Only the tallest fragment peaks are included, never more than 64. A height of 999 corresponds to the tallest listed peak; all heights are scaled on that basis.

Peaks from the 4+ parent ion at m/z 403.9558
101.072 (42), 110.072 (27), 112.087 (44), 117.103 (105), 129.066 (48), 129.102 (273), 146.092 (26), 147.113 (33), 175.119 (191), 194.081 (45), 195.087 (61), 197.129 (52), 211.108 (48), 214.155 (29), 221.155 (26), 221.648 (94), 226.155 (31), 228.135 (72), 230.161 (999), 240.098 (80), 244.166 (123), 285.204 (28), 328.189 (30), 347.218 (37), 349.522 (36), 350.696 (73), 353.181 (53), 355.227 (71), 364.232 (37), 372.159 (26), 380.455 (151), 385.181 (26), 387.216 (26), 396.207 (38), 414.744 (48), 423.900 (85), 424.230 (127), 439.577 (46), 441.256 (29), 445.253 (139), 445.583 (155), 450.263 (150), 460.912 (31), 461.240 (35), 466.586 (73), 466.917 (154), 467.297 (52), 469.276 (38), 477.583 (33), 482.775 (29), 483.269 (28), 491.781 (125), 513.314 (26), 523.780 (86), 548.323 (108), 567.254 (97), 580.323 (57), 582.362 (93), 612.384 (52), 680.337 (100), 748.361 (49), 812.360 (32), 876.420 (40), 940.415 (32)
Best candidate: VQQLM(+15.99)AKGS(+79.97)DKRR
Certainty: near certain, 99%
Molecular formula: C62H114N23O23PS
Precursor mass error: +1.5 ppm
Bond coverage: 4 of 12
Species: Homo sapiens
Neutral mass: 1611.794 Da
Ion assignments: y_3^2 at 230.161; y_1 at 175.119; y_8-H3PO4^2 at 450.263; y_3-NH3^2 at 221.648; y_9-H3PO4^2 at 523.780; y_6-H3PO4^2 at 350.696; b_2 at 228.135; y_10-H3PO4^2 at 580.323; y_12-H2O^2 at 748.361; b_2-NH3 at 211.108; y_7-H3PO4^2 at 414.744; Imm-R-NH3 at 112.087; Imm-Q at 101.072; b_4 at 469.276; a_3 at 328.189

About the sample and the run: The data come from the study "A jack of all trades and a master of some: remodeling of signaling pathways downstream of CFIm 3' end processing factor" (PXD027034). The sample was obtained from Homo sapiens. Acquisition was done on Q Exactive HF.